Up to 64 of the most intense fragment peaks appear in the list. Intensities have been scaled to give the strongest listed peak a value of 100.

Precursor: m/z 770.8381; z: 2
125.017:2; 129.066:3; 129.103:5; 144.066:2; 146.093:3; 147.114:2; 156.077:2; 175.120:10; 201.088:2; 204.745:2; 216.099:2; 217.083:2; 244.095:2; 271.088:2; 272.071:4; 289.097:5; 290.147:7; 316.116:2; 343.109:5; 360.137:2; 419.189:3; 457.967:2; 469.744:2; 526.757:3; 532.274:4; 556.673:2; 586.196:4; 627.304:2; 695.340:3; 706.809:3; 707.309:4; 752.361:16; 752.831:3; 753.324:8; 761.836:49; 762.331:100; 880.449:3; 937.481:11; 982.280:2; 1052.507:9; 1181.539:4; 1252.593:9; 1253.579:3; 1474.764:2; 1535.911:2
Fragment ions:
* 175.120 = y1 +R
* 290.147 = y2 +D
* 419.189 = y3 +E
* 532.274 = y4 +L
* 695.340 = y5 +Y
* 752.361 = y6 +G
* 880.449 = y7 +K
* 937.481 = y8 +G
* 1052.507 = y9 +D
* 526.757 = y9++
* 1181.539 = y10 +E
* 1252.593 = y11 +A
* 706.809 = y12++ +C(+57.02)
* 289.097 = b2 +QC(+57.02)
* 360.137 = b3 +A
* 271.088 = b2-H2O
* 272.071 = b2-NH3
* 343.109 = b3-NH3
* 586.196 = b5-H2O
* 761.836 = precursor-H2O++
* 762.331 = precursor-NH3++
* 201.088 = int(AE)
* 316.116 = int(AED)
* 707.309 = y12++ isotope
Putative IDs:
  QC(+57.02)AEDGKGYLEDR, probability 0.90
Chemical formula: C62H97N19O25S
Calculated monoisotopic mass: 1539.6624 Da
Error: -0.5 ppm
Share of listed intensity explained: 83%
Neutral mass: 1539.662 Da
Stretches of unproven order: none

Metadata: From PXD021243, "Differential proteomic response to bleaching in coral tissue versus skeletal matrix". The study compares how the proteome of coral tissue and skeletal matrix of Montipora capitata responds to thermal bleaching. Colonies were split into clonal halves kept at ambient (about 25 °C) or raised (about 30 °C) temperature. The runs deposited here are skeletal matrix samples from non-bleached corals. Digestion: trypsin. Instrument = Q Exactive; fragmentation = HCD.